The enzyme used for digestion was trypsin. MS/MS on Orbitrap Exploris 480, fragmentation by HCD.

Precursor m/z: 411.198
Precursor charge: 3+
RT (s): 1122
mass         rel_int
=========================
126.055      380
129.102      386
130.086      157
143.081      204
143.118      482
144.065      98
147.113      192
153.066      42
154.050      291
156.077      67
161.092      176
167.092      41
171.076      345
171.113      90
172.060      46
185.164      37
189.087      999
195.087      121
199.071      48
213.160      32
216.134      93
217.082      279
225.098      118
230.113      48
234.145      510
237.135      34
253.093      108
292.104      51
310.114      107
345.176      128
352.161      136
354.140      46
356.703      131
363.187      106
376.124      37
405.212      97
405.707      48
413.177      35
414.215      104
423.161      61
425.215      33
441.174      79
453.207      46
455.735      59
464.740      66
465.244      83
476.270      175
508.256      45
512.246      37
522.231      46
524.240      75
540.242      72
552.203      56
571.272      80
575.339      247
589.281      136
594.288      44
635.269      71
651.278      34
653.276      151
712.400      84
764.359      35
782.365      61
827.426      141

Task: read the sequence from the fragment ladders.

With m/z 411.198 and charge 3+, the precursor has a neutral mass of 1230.572 Da.

y series, reading in from the C-terminus, initial value water plus a proton (19.018):
y1 147.113: +128.095 = K
y2 234.145: +87.032 = S
y3 363.187: +129.042 = E
y4 476.270: +113.083 = L/I
y5 575.339: +99.069 = V
y6 712.400: +137.061 = H
y7 827.426: +115.026 = perhaps D
Delta (MH+ - last y): 404.15 = a gap, left open

The steps fix [404.15][115.026]HVLESK, where a mass stands for residues that they leave open. L = Leu or Ile.

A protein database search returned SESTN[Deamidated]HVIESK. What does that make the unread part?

404.15 Da is SEST, whose residues add up to 404.154.
115.026 Da is N[Deamidated], whose residues add up to 115.027.
Whole peptide: calculated 1230.573 Da, measured 1230.572.

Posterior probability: 0.99
Identified fragments:
- 147.113: y1
- 234.145: y2
- 363.187: y3
- 476.270: y4
- 575.339: y5
- 712.400: y6
- 356.703: y6^2+
- 827.426: y7
- 414.215: y7^2+
- 464.740: y8^2+
- 508.256: y9^2+
- 217.082: b2
- 129.102: y1-H2O
- 130.086: y1-NH3
- 216.134: y2-H2O
- 345.176: y3-H2O
- 405.212: y7-H2O^2+
- 405.707: y7-NH3^2+
- 455.735: y8-H2O^2+
- 199.071: b2-H2O
- 189.087: a2
- 185.164: int VI-CO
- 213.160: int VI
- 225.098: int N[Deamidated]H-CO
- 237.135: int HV
- 253.093: int N[Deamidated]H
- 352.161: int N[Deamidated]HV
- 354.140: int TN[Deamidated]H
- 441.174: int STN[Deamidated]H
- 453.207: int TN[Deamidated]HV
- 465.244: int N[Deamidated]HVI